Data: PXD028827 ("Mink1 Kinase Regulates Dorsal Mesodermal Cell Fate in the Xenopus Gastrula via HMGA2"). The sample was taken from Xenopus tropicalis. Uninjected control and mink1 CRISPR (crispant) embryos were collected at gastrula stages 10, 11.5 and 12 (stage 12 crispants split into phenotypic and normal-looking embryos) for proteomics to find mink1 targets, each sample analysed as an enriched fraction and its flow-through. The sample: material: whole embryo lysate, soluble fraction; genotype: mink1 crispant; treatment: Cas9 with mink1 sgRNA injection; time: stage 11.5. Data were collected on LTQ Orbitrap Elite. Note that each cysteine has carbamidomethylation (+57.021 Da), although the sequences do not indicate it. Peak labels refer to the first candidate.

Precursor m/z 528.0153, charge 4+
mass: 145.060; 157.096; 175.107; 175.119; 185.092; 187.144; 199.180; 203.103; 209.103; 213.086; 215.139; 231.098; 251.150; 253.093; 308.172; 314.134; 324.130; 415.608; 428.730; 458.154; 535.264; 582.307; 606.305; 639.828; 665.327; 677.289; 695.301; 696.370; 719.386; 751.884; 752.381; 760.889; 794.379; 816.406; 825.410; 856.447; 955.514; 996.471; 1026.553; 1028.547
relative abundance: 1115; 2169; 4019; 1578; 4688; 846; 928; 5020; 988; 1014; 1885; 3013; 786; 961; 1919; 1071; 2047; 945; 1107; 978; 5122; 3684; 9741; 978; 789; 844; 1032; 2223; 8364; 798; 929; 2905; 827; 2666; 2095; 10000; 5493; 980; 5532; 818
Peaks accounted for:
* 175.119 = y_1
* 535.264 = y_4
* 606.305 = y_5
* 719.386 = y_6
* 856.447 = y_7
* 428.730 = y_7++
* 955.514 = y_8
* 1026.553 = y_9
* 582.307 = y_10++
* 639.828 = y_11++
* 696.370 = y_12++
* 760.889 = y_13++
* 825.410 = y_14++
* 145.060 = b_2
* 752.381 = b_14++
* 751.884 = y_13-H2O++
* 816.406 = y_14-H2O++
* 175.107 = internal TT-CO
* 185.092 = internal TT-H2O
* 187.144 = internal IT-CO
* 203.103 = internal TT
* 209.103 = internal HA
* 213.086 = internal TE-H2O
* 215.139 = internal IT
* 231.098 = internal TE
* 251.150 = internal HL
* 253.093 = internal DH
* 308.172 = internal HAV
* 324.130 = internal DHA
Best hit: SGITTEEIDHAVHLACISR - near certain
Mods: only the fixed ones
Monoisotopic mass: 2108.0321 Da
Precursor mass error: +0.0 ppm
Intensity explained: 89%
Cleavages seen: 13 of 18
Taxon: Xenopus tropicalis
Measured neutral mass: 2108.032 Da